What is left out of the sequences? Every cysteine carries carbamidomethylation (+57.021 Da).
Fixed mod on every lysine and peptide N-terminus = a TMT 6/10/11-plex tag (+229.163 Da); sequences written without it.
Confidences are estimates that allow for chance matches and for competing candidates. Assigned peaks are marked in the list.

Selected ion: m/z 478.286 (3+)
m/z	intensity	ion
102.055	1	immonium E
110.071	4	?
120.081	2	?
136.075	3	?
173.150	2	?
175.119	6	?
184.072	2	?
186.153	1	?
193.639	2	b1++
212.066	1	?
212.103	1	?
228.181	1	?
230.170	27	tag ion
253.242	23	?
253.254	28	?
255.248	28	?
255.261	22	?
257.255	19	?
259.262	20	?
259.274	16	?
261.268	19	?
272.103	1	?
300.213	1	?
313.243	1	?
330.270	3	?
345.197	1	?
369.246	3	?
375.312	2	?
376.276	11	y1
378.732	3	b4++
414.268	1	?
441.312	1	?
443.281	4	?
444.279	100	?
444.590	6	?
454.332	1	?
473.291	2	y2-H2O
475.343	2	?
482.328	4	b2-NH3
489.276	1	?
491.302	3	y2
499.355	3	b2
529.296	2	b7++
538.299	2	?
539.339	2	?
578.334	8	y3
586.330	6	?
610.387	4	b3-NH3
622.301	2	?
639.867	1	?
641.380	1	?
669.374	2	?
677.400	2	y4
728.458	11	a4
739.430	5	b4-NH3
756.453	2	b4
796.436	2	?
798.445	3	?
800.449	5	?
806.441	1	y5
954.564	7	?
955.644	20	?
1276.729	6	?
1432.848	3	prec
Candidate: RIQEVSDK
Est. probability: 90%
PTMs: only the fixed ones | Chemical formula: C56[13C]8H111N15[15N]2O19 | Calculated mass: 1431.8451 Da | Share of listed intensity explained: 19% | Cleavages seen: 7 of 7 | Neutral mass: 1431.836 Da | Stretches of unproven order: none

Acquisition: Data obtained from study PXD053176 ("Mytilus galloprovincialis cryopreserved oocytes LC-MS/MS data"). Derived from Mytilus galloprovincialis. Experimental condition: material: oocytes; multiplexed conditions: seawater control, DMSO 1.5 M, ethylene glycol 1.5 M, each cryoprotectant with flash freezing or monitored slow freezing; fraction: 3. Peptides were generated by digestion with trypsin. The experiment used LTQ Orbitrap Elite as its mass spectrometer.